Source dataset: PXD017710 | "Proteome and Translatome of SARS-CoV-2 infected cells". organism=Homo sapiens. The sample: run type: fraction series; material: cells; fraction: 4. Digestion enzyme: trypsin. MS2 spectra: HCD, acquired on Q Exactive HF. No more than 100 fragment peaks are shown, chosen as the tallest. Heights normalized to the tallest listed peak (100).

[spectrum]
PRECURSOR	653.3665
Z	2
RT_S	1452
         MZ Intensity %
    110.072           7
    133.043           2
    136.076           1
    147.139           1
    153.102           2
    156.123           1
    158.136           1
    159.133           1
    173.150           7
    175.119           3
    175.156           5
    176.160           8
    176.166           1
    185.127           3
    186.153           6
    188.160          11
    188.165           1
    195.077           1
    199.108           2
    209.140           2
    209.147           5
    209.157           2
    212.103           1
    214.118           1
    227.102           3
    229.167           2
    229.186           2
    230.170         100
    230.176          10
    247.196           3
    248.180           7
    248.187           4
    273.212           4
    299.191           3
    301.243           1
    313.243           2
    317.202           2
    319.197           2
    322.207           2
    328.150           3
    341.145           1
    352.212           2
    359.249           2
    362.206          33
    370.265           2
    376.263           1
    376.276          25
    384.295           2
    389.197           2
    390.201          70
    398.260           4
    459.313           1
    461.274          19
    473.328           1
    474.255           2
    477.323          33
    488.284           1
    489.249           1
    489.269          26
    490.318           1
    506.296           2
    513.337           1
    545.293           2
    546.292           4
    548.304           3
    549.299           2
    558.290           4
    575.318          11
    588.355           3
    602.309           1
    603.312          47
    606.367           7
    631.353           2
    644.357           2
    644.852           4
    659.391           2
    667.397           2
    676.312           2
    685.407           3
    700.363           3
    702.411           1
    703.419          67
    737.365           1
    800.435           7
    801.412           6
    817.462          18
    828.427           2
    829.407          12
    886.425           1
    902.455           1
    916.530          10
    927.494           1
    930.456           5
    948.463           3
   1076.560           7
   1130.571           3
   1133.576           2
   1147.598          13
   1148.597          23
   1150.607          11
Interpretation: (+229.16)-C(+57.02)VNPETK(+229.16) (99%)
Modifications: a TMT 6/10/11-plex tag on the N-terminus, carbamidomethylation on C1 and a TMT 6/10/11-plex tag on K7
Monoisotopic mass: 1304.7164 Da
Precursor mass error: +1.6 ppm
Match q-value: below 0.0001
Protein match: Ribosome maturation protein SBDS (SBDS, Q9Y3A5)
Taxon: Homo sapiens
Precursor neutral mass: 1304.718 Da
Residues whose order the peaks leave open: none
What each peak is: 376.276: y1, 477.323: y2, 606.367: y3, 703.419: y4, 352.212: y4++, 817.462: y5, 916.530: y6, 390.201: b1, 489.269: b2, 603.312: b3, 700.363: b4, 829.407: b5, 930.456: b6, 359.249: y1-NH3, 459.313: y2-H2O, 588.355: y3-H2O, 685.407: y4-H2O, 800.435: y5-NH3, 362.206: a1, 461.274: a2, 575.318: a3, 801.412: a5, 902.455: a6, 644.357: p-H2O++, 644.852: p-NH3++, 199.108: internal-PE-CO, 212.103: internal-NP, 214.118: internal-VN, 227.102: internal-PE, 328.150: internal-PET, 341.145: internal-NPE, 133.043: immonium C(cam), 230.170: cleaved tag